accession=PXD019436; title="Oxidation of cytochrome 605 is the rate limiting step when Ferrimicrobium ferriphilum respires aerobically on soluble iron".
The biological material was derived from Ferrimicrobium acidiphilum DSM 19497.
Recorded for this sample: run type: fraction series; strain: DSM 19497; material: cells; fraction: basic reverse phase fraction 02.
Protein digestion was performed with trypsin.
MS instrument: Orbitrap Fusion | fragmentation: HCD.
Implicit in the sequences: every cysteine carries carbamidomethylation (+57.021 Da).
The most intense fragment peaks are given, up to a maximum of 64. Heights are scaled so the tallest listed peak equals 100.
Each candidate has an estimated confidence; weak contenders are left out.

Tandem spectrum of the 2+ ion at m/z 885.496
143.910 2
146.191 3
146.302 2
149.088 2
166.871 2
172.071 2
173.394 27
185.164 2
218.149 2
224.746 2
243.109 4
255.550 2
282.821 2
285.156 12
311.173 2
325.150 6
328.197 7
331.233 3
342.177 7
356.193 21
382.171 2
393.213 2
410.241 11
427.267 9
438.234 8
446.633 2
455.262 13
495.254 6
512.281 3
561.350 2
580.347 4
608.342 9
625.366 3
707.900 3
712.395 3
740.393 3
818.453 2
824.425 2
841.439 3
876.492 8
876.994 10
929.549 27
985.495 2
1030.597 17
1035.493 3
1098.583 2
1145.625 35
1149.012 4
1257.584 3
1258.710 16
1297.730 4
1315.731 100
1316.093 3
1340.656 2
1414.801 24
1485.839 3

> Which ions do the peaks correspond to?
218.149 -> y2 +AK, 331.233 -> y3 +L, 561.350 -> y5 +MV, 929.549 -> y9, 1030.597 -> y10 +T, 1145.625 -> y11 +D, 1258.710 -> y12 +L, 1315.731 -> y13 +G, 1414.801 -> y14 +V, 707.900 -> y14²⁺, 1485.839 -> y15 +A, 285.156 -> b3 +LGN, 356.193 -> b4 +A, 455.262 -> b5 +V, 512.281 -> b6 +G, 625.366 -> b7 +L, 740.393 -> b8 +D, 841.439 -> b9 +T, 1297.730 -> y13-H2O, 438.234 -> b5-NH3, 495.254 -> b6-NH3, 608.342 -> b7-NH3, 824.425 -> b9-NH3, 328.197 -> a4, 427.267 -> a5, 712.395 -> a8, 876.492 -> p-H2O²⁺, 172.071 -> int GN, 243.109 -> int GNA, 342.177 -> int GNAV, 876.994 -> p-H2O²⁺+i

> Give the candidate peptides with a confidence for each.
  LGNAVGLDTPASLMVLAK (99%)

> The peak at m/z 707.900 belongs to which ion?
That's y14²⁺ at m/z 707.900, in other words the last 14 residues (VGLDTPASLMVLAK), charge 2+.

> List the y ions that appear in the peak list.
y2, y3, y5, y9, y10, y11, y12, y13, y14 and y15.

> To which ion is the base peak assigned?
m/z 1315.731 is y13: the last 13 residues (GLDTPASLMVLAK), charge 1+.